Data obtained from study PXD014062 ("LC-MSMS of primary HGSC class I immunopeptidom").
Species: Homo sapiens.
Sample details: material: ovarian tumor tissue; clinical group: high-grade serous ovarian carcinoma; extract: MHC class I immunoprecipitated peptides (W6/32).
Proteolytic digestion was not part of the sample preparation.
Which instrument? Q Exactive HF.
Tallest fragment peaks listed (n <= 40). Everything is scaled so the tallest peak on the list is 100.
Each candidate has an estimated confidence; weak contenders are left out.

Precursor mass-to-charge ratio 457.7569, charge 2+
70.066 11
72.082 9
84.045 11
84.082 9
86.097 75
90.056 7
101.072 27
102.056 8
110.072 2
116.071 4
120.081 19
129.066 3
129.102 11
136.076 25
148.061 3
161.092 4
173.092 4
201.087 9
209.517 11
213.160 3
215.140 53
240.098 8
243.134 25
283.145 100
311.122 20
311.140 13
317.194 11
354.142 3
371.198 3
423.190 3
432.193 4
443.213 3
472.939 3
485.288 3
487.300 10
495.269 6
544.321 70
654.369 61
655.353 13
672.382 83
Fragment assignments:
ion	m/z
y1 +A	90.056
y2 +A	161.092
y3 +R	317.194
y5 +GL	487.300
y6 +G	544.321
y7 +Q	672.382
b2 +LE	243.134
b3 +Q	371.198
y7-NH3	655.353
a2	215.140
imm E-H2O	84.045
imm L/I	86.097
imm Q	101.072
imm E	102.056
Proposed sequence: LEQGGLRAA
P(correct): 0.95
Alternative assignments: none found
Molecular formula: C38H67N13O13; Precursor error: +1.2 ppm; Intensity explained: 53%; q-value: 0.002; Protein match: Pyrroline-5-carboxylate reductase 3 (PYCR3, Q53H96); Residues: 248-256; Organism: Homo sapiens; Measured neutral mass: 913.499 Da; Order not fixed by the main ion series: L1-E2, G5-L6